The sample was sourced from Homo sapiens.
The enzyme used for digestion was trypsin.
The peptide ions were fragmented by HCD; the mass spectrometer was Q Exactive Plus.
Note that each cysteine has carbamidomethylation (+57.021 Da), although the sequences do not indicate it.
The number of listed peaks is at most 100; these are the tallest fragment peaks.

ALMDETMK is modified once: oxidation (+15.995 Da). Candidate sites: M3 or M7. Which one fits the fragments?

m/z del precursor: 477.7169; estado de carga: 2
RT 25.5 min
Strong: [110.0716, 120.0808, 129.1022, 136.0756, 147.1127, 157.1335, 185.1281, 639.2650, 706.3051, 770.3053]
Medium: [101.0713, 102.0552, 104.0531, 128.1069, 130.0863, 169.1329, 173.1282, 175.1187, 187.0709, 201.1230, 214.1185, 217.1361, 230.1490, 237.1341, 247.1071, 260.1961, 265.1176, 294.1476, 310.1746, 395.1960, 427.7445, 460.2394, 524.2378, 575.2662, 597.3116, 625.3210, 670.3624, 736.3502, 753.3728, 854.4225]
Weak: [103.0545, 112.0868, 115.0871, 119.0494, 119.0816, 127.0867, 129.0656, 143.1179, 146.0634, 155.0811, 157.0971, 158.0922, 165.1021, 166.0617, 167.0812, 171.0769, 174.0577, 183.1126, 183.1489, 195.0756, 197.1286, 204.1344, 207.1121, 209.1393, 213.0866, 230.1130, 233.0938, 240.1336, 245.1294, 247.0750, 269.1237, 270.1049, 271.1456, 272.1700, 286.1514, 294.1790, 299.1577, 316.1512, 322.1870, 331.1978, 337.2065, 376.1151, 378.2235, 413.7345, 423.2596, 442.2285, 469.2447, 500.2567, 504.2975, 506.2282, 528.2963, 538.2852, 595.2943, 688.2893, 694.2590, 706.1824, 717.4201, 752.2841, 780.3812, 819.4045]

Position of the modification: M7. Written out: ALMDETM[+15.9949]K. The ions y2 at 294.1476, y4 at 524.2378 and y5 at 639.2650 fit M7 and not M3.

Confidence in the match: almost certain
Labelled peaks:
102.0552 Imm-E
104.0531 Imm-M
129.1022 y1-H2O
130.0863 y1-NH3
147.1127 y1
157.1335 a2
185.1281 b2
230.1490 y2-CH4SO
294.1476 y2
331.1978 y3-CH4SO
376.1151 MDE internal
395.1960 y3
460.2394 y4-CH4SO
506.2282 y4-H2O
524.2378 y4
575.2662 y5-CH4SO
639.2650 y5
706.3051 y6-CH4SO
770.3053 y6